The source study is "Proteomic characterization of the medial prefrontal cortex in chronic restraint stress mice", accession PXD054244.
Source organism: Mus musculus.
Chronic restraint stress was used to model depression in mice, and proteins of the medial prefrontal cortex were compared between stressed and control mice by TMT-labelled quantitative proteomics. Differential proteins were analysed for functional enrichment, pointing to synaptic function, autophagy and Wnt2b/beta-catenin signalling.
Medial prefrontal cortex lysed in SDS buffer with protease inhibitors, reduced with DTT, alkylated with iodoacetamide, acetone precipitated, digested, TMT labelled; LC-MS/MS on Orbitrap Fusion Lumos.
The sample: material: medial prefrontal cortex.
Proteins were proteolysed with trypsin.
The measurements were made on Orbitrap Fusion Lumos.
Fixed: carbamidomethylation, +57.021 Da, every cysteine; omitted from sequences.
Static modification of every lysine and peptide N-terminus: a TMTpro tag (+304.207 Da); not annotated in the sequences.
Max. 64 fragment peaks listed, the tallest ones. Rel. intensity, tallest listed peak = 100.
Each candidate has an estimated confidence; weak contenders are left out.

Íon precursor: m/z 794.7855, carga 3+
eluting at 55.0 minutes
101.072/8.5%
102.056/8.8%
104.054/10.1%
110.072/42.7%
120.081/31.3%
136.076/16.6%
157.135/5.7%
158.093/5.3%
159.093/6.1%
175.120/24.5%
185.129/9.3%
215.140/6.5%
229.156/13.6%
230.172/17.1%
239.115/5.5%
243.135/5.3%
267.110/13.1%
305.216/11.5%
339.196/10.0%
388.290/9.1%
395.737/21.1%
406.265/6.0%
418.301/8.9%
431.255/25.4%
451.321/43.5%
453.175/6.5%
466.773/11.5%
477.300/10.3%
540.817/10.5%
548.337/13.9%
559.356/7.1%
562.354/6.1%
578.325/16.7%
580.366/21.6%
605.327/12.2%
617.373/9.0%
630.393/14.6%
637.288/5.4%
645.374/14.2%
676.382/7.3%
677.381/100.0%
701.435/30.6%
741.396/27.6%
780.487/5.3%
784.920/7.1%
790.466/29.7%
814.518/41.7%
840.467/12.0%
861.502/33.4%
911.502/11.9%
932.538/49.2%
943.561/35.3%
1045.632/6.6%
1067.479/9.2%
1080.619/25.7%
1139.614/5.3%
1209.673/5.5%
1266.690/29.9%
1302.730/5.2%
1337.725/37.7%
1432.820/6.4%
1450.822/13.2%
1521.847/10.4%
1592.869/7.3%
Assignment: TAAELAAIAGEHELAASLALR
Confidence: near certain
Formula: C98[13C]7H177N27[15N]2O33
Share of listed intensity explained: 64%
From protein: Gem-associated protein 5 (Gemin5, Q8BX17)
Location: 1069-1089
Organism: Mus musculus
Residues the ladder does not order: S17-L20
Fragment matches:
175.120 → y1
559.356 → y5
630.393 → y6
701.435 → y7
814.518 → y8
943.561 → y9
1080.619 → y10
540.817 → y10^2+
1209.673 → y11
605.327 → y11^2+
1266.690 → y12
1337.725 → y13
1450.822 → y14
1521.847 → y15
1592.869 → y16
406.265 → b1
477.300 → b2
548.337 → b3
677.381 → b4
790.466 → b5
861.502 → b6
932.538 → b7
1045.632 → b8
1302.730 → b11
784.920 → b13^2+
158.093 → y1-17
157.135 → internal LA-28
185.129 → internal LA
215.140 → internal EL-28
239.115 → internal EH-28
243.135 → internal EL
267.110 → internal EH
453.175 → internal GEHE
102.056 → immonium E
110.072 → immonium H
305.216 → tag ion
Looks chimeric with: LCYVALDFEQEM(ox)ATAASSSSLEK, 4+, precursor 794.40. Ions: y1 451.321, y2 580.366, b3 741.396, y4 780.487, b4 840.467, b5 911.502, b7 1139.614